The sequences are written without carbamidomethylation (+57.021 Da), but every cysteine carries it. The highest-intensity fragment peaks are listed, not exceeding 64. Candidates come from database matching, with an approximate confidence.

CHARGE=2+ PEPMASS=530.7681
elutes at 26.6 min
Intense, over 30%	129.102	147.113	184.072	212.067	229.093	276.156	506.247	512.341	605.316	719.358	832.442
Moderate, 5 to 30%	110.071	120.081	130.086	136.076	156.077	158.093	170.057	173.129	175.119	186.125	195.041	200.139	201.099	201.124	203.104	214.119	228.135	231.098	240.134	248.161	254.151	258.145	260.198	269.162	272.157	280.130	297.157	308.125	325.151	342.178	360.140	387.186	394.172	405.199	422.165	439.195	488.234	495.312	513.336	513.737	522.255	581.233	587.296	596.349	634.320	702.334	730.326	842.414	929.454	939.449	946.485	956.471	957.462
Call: NNLNVTEEK [99%]
PTMs: none
Formula: C43H73N13O18
Calculated monoisotopic mass: 1059.5197 Da
Mass error: +1.9 ppm
Backbone bonds with an ion: 8 of 8
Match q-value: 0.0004
Measured neutral mass: 1059.522 Da
Ions assigned: 147.113 (y1) | 276.156 (y2) | 405.199 (y3) | 506.247 (y4) | 605.316 (y5) | 719.358 (y6) | 832.442 (y7) | 946.485 (y8) | 229.093 (b2) | 342.178 (b3) | 129.102 (y1-H2O) | 130.086 (y1-NH3) | 258.145 (y2-H2O) | 387.186 (y3-H2O) | 488.234 (y4-H2O) | 702.334 (y6-NH3) | 929.454 (y8-NH3) | 212.067 (b2-NH3) | 325.151 (b3-NH3) | 439.195 (b4-NH3) | 201.099 (a2) | 522.255 (precursor-NH3(2+)) | 173.129 (int. VT-CO) | 186.125 (int. NV-CO) | 200.139 (int. NL-CO) | 201.124 (int. VT) | 203.104 (int. TE-CO) | 214.119 (int. NV) | 228.135 (int. NL) | 231.098 (int. TE) | 360.140 (int. TEE)

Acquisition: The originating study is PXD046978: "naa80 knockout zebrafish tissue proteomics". The sample is from Danio rerio. The sample was digested using trypsin. Instrument: Orbitrap Exploris 480 (fragmentation by HCD).